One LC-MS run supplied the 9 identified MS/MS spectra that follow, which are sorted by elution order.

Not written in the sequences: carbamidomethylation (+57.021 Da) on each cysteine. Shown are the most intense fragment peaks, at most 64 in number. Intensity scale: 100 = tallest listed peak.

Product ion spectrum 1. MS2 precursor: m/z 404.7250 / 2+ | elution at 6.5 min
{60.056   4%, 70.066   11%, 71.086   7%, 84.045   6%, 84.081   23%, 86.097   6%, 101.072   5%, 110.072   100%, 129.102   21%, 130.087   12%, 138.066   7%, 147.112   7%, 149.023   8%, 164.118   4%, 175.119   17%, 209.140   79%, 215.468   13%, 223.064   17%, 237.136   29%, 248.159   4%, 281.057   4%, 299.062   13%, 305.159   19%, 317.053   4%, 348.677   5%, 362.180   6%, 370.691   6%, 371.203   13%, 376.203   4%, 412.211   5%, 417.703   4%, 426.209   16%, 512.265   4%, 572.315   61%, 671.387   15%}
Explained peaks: 175.12 = y1 +R, 572.32 = y6, 671.39 = y7 +V, 237.14 = b2 +HV, 209.14 = a2, 70.07 = imm P, 110.07 = imm H
Sequences that fit:
  HVGPTAAR	0.90
Mass error: +0.4 ppm
Explained intensity: 56%

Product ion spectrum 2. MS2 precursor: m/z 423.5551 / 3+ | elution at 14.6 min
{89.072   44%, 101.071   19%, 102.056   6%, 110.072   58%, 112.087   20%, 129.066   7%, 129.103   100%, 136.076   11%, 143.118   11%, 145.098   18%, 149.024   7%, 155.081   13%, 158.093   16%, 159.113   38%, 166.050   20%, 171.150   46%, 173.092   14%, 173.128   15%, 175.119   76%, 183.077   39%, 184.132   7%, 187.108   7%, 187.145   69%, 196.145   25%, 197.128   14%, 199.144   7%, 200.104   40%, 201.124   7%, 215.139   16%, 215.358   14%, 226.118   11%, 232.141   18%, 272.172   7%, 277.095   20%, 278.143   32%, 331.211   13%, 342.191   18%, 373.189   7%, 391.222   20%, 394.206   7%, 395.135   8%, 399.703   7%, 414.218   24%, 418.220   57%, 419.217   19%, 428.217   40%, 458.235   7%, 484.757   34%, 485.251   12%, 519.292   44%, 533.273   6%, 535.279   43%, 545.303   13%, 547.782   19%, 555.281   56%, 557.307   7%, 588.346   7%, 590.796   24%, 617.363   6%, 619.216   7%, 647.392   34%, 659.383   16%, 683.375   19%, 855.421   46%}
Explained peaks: 175.12 = y1 +R, 418.22 = y3 +GW, 555.28 = y4 +H, 278.14 = y4^2, 683.38 = y5 +K, 342.19 = y5^2, 399.70 = y6^2 +D, 855.42 = y7 +G, 428.22 = y7^2, 484.76 = y8^2 +L, 535.28 = y9^2 +T, 200.10 = b2 +AQ, 158.09 = y1-NH3, 590.80 = y10-NH3^2, 183.08 = b2-NH3, 187.15 = internal TL-CO, 197.13 = internal TL-H2O, 215.14 = internal TL, 101.07 = imm Q, 110.07 = imm H, 112.09 = imm R-NH3
Sequences that fit:
  AQTLGDKHGWR	0.99
Mass error: +1.0 ppm
Explained intensity: 50%

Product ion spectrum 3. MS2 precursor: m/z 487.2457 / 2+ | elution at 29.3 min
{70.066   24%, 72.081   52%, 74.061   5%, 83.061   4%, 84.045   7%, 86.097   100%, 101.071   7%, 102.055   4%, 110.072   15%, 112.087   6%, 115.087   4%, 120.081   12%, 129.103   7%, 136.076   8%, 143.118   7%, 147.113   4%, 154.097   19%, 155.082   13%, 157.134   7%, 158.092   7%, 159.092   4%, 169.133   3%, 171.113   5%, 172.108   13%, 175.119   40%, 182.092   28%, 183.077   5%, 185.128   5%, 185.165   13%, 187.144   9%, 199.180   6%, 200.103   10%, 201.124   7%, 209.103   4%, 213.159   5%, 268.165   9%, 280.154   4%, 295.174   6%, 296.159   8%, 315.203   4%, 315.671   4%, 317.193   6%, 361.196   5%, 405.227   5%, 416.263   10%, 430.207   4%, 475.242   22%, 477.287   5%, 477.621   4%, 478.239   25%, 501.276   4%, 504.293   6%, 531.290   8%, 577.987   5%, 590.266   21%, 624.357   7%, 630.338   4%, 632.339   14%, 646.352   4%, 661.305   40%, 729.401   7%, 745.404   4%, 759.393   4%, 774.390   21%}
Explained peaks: 175.12 = y1 +R, 361.20 = y2 +W, 475.24 = y3 +N, 590.27 = y4 +D, 661.31 = y5 +A, 774.39 = y6 +I, 200.10 = b2 +QA, 158.09 = y1-NH3, 182.09 = b2-H2O, 183.08 = b2-NH3, 295.17 = b3-H2O, 296.16 = b3-NH3, 101.07 = a1, 172.11 = a2, 478.24 = prec-H2O^2, 157.13 = internal AI-CO, 185.13 = internal AI, 84.05 = imm Q-NH3, 86.10 = imm L/I, 112.09 = imm R-NH3, 159.09 = imm W
Sequences that fit:
  QAIADNWR	0.99
Mass error: -0.9 ppm
Explained intensity: 52%

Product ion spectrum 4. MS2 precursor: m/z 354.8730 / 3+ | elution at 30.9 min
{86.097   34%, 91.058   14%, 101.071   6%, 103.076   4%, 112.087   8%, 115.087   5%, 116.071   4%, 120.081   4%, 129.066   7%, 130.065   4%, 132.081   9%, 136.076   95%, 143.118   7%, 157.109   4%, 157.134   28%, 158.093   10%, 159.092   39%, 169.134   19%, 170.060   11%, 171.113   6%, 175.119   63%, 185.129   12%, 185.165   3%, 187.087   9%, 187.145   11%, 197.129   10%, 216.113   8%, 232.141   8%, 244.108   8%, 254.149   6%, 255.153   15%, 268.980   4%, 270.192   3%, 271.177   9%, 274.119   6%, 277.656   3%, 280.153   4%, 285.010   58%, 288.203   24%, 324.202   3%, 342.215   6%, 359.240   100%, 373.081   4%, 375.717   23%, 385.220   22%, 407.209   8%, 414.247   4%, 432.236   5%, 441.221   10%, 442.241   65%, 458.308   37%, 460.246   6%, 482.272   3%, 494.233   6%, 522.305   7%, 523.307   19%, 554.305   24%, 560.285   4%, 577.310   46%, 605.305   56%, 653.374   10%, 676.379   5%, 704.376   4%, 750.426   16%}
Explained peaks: 175.12 = y1 +R, 288.20 = y2 +L, 359.24 = y3 +A, 458.31 = y4 +V, 270.19 = b2 +RL, 385.22 = b3 +D, 442.24 = b4 +G, 605.31 = b5 +Y, 704.38 = b6 +V, 157.11 = y1-H2O, 158.09 = y1-NH3, 271.18 = y2-NH3, 342.22 = y3-NH3, 414.25 = a4, 577.31 = a5, 676.38 = a6, 143.12 = internal VA-CO, 157.13 = internal AL-CO, 171.11 = internal VA, 185.13 = internal AL, 86.10 = imm L/I, 112.09 = imm R-NH3, 136.08 = imm Y
Sequences that fit:
  RLDGYVALR	0.99
Mass error: -0.9 ppm
Explained intensity: 60%
Probably mixed in: AGWPVIHER (3+, m/z 355.53): 129.07 = b2, 441.22 = y3, 554.31 = y4, 653.37 = y5, 750.43 = y6

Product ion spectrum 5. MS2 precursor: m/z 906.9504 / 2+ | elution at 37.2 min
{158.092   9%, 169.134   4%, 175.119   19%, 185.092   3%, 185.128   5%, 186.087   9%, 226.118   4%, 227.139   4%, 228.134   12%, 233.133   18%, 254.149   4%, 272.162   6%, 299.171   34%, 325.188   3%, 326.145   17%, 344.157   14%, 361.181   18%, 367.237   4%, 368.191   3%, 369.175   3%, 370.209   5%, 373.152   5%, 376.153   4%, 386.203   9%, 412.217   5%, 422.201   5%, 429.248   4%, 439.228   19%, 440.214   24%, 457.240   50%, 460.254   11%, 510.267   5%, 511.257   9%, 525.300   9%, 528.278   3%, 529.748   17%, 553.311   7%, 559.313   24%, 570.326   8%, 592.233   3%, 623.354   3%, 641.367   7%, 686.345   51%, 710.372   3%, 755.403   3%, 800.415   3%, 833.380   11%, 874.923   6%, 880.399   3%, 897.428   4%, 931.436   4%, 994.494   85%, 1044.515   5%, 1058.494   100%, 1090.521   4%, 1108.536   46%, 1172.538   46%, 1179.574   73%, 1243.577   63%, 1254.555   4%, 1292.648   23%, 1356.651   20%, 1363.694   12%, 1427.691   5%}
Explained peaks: 175.12 = y1 +R, 361.18 = y3 +GE, 460.25 = y4 +V, 686.35 = y6 +PE, 833.38 = y7 +M[Oxidation], 1058.49 = y9 +PQ, 529.75 = y9^2, 1172.54 = y10 +N, 1243.58 = y11 +A, 1356.65 = y12 +I, 1427.69 = y13 +A, 272.16 = b3 +SAI, 386.20 = b4 +N, 457.24 = b5 +A, 570.33 = b6 +I, 641.37 = b7 +A, 755.40 = b8 +N, 158.09 = y1-NH3, 344.16 = y3-NH3, 994.49 = y9-CH4SO, 1108.54 = y10-CH4SO, 1179.57 = y11-CH4SO, 1363.69 = y13-CH4SO, 254.15 = b3-H2O, 368.19 = b4-H2O, 369.18 = b4-NH3, 439.23 = b5-H2O, 440.21 = b5-NH3, 623.35 = b7-H2O, 429.25 = a5, 185.13 = internal AI, 186.09 = internal NA, 226.12 = internal PQ, 228.13 = internal IN, 299.17 = internal AIN, 370.21 = internal AINA, 373.15 = internal PQM[Oxidation]
Sequences that fit:
  SAINAIANPQM[Oxidation]PEVGER	0.99
Mass error: +1.5 ppm
Explained intensity: 81%

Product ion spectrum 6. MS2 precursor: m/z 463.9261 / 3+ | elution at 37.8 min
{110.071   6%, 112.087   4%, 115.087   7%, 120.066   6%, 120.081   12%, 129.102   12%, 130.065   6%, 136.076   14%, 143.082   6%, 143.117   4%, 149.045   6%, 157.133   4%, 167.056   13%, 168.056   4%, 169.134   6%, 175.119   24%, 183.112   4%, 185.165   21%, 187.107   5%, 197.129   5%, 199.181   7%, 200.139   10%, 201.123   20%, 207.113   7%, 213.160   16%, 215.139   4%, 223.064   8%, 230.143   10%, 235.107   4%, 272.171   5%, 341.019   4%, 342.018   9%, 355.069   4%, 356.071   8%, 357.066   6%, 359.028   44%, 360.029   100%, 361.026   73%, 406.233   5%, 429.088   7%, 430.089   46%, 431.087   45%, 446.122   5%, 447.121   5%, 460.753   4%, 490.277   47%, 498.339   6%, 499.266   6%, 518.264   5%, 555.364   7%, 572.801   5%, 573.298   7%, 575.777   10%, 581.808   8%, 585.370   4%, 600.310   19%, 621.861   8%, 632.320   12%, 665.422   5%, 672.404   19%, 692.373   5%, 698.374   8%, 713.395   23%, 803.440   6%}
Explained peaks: 120.07 = y1 +T, 585.37 = y5, 672.40 = y6 +S, 803.44 = y7 +M, 490.28 = b4, 201.12 = y2-H2O, 112.09 = imm R-NH3, 136.08 = imm Y
Sequences that fit:
  RIYGPMSLRPVT	0.90
Mass error: -2.4 ppm
Explained intensity: 14%

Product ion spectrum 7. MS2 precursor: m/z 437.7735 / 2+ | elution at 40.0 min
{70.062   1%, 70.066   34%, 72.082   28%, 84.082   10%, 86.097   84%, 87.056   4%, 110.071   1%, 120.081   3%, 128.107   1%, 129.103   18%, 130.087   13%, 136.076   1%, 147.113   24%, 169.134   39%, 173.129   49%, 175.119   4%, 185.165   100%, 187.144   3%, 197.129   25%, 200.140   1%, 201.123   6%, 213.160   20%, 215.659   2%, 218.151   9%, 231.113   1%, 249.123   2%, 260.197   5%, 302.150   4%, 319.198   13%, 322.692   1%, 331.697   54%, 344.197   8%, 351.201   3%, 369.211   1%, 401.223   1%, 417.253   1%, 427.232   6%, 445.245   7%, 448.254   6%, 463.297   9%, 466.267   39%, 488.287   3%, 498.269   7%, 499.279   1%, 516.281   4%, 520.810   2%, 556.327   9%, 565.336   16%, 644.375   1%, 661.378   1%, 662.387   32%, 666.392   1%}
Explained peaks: 147.11 = y1 +K, 218.15 = y2 +A, 319.20 = y3 +T, 466.27 = y4 +F, 565.34 = y5 +V, 662.39 = y6 +P, 331.70 = y6^2, 213.16 = b2 +LV, 129.10 = y1-H2O, 130.09 = y1-NH3, 200.14 = y2-H2O, 201.12 = y2-NH3, 448.25 = y4-H2O, 644.38 = y6-H2O, 322.69 = y6-H2O^2, 185.17 = a2, 169.13 = internal VP-CO, 197.13 = internal VP, 231.11 = internal FT-H2O, 249.12 = internal FT, 344.20 = internal PVF, 445.25 = internal PVFT, 516.28 = internal PVFTA, 70.07 = imm P, 72.08 = imm V, 84.08 = imm K-NH3, 86.10 = imm L/I, 120.08 = imm F
Sequences that fit:
  LVPVFTAK	0.99
Mass error: +0.1 ppm
Explained intensity: 83%

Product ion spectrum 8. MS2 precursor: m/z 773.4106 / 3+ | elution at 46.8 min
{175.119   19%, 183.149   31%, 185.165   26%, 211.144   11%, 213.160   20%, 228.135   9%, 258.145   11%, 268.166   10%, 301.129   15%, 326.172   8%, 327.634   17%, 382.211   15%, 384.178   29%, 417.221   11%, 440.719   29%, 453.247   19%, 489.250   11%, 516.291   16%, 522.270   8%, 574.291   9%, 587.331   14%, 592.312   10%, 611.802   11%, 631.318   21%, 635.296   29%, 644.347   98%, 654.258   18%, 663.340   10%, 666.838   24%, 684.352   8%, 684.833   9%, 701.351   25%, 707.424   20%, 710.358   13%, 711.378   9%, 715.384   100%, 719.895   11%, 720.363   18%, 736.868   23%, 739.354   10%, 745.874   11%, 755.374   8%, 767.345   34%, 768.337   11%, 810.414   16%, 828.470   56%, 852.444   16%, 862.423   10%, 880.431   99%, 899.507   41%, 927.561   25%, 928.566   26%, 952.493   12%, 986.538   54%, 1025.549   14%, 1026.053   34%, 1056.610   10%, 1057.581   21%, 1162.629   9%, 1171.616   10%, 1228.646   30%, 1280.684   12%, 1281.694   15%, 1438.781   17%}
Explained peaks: 175.12 = y1 +R, 417.22 = y3 +QN, 516.29 = y4 +V, 587.33 = y5 +A, 644.35 = y6 +G, 715.38 = y7 +A, 828.47 = y8 +L, 899.51 = y9 +A, 986.54 = y10 +S, 1057.58 = y11 +A, 1171.62 = y12 +N, 1228.65 = y13 +G, 1438.78 = y15 +PI, 719.90 = y15^2, 301.13 = b2 +HY, 654.26 = b5 +TDH, 327.63 = b5^2, 767.35 = b6 +L, 384.18 = b6^2, 880.43 = b7 +L, 440.72 = b7^2, 489.25 = b8^2 +P, 574.29 = b10^2 +IG, 631.32 = b11^2 +N, 666.84 = b12^2 +A, 710.36 = b13^2 +S, 745.87 = b14^2 +A, 711.38 = y15-NH3^2, 862.42 = b7-H2O, 701.35 = b13-H2O^2, 736.87 = b14-H2O^2, 739.35 = a6, 183.15 = internal LP-CO, 211.14 = internal LP, 228.14 = internal VQ, 268.17 = internal PIG, 382.21 = internal PIGN, 453.25 = internal PIGNA
Sequences that fit:
  HYTDHLLPIGNASALAGAVQNR	0.90
Mass error: +7.4 ppm
Explained intensity: 72%
Probably mixed in: TGVRPPVPIDEVEPVSEIVKR (3+, m/z 772.77): 258.15 = b3, 707.42 = b7, 927.56 = y8, 1056.61 = y9

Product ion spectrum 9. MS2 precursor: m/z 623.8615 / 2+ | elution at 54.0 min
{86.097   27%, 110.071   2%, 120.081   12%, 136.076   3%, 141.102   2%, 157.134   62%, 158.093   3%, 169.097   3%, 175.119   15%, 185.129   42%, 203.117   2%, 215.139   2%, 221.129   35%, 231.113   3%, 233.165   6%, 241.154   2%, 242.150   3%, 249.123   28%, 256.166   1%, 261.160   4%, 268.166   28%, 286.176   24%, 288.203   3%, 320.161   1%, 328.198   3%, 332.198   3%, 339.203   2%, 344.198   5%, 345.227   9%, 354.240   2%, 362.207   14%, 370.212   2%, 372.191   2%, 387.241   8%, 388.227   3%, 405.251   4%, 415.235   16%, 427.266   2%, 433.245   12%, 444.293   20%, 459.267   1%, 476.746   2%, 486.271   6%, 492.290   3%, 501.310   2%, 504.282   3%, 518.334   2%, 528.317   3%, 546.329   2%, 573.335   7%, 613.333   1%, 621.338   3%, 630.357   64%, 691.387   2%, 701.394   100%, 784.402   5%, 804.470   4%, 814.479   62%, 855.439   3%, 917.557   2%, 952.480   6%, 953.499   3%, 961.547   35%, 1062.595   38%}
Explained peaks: 175.12 = y1 +R, 288.20 = y2 +I, 345.23 = y3 +G, 444.29 = y4 +V, 573.34 = y5 +E, 630.36 = y6 +G, 701.39 = y7 +A, 814.48 = y8 +L, 961.55 = y9 +F, 1062.60 = y10 +T, 185.13 = b2 +AI, 286.18 = b3 +T, 433.25 = b4 +F, 546.33 = b5 +L, 158.09 = y1-NH3, 328.20 = y3-NH3, 427.27 = y4-NH3, 613.33 = y6-NH3, 268.17 = b3-H2O, 415.24 = b4-H2O, 528.32 = b5-H2O, 157.13 = a2, 405.25 = a4, 518.33 = a5, 215.14 = internal IT, 221.13 = internal TF-CO, 231.11 = internal TF-H2O, 233.17 = internal FL-CO, 242.15 = internal LAG, 249.12 = internal TF, 261.16 = internal FL, 332.20 = internal FLA, 344.20 = internal ITF-H2O, 362.21 = internal ITF, 86.10 = imm L/I, 120.08 = imm F
Sequences that fit:
  AITFLAGEVGIR	0.99
Mass error: +0.3 ppm
Explained intensity: 90%
Probably mixed in: AIALHQGLLPAYEGIFR (3+, m/z 623.69): 256.17 = b3, 492.29 = y4, 621.34 = y5, 691.39 = b7, 784.40 = y6, 804.47 = b8, 855.44 = y7, 917.56 = b9

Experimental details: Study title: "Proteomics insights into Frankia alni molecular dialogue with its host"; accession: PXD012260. The sample analysed here came from Frankia alni ACN14a. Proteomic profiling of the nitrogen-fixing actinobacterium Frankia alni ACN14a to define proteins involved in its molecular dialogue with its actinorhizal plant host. The protein sample was treated with trypsin for digestion. Data acquired on Q Exactive.